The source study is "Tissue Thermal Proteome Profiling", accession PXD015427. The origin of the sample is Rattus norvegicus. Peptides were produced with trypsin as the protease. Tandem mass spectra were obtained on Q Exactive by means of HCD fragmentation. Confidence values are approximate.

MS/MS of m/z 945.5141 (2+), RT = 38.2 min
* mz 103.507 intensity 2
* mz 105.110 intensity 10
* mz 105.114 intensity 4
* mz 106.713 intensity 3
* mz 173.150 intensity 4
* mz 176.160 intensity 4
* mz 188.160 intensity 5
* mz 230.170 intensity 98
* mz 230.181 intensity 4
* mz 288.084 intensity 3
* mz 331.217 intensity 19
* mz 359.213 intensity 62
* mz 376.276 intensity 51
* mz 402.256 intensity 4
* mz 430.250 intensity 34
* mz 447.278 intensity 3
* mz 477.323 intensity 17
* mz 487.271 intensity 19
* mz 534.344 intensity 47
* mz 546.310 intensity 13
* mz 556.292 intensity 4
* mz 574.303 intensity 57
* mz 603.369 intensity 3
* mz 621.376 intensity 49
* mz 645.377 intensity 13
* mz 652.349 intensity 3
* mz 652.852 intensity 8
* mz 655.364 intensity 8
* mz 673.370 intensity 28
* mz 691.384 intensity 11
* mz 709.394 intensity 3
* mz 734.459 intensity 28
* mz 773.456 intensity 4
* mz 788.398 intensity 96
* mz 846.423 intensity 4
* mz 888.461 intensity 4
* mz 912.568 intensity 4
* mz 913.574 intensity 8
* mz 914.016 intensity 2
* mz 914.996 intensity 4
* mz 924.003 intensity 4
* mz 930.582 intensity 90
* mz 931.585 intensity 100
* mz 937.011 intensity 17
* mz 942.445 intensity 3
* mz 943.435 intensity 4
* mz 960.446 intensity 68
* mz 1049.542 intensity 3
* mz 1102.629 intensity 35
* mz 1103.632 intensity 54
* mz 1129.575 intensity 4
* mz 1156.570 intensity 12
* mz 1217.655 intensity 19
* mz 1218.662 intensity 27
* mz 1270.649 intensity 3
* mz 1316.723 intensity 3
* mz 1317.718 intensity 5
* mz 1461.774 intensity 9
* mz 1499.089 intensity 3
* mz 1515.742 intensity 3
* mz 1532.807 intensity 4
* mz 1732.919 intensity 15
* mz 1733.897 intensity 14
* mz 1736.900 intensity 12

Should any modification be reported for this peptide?
Yes. Modification entry: a TMT 6/10/11-plex tag on the N-terminus, deamidation on N6 and a TMT 6/10/11-plex tag on K15.

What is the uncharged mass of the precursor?
1889.014 Da, the result of (m/z minus 1.00728) times 2.

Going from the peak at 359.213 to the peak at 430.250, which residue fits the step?
The gap equals 71.037 and corresponds to alanine (A), which has a residue mass of 71.037.

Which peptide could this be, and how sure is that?
* (tmt)-EAGSVN(deam)GDPVLSGTK(tmt) [near certain, 99%]

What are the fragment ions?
{"tag ion": 230.170, "N(deam)GD internal": 288.084, "a1": 331.217, "b1": 359.213, "y1": 376.276, "a2": 402.256, "b2": 430.250, "y2": 477.323, "b3": 487.271, "y3": 534.344, "a4": 546.310, "b4-H2O": 556.292, "b4": 574.303, "y4-H2O": 603.369, "y4": 621.376, "a5": 645.377, "b5-H2O": 655.364, "b5": 673.370, "y5": 734.459, "b6": 788.398, "y7-H2O": 912.568, "y7": 930.582, "y7 M+1": 931.585, "b8-H2O": 942.445, "b8": 960.446, "y9": 1102.629, "b10": 1156.570, "y10": 1217.655, "y10 M+1": 1218.662, "y11": 1316.723, "y11 M+1": 1317.718}

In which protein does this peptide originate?
Protein CUSTOS (Custos, Q5I034), residues 235 to 249 (not unique: other genes encoding it, 2).

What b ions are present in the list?
b1, b2, b3, b4, b5, b6, b8 and b10.

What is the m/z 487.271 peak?
The peak at m/z 487.271 is the ion b3, which here means the first 3 residues (EAG), charge 1+.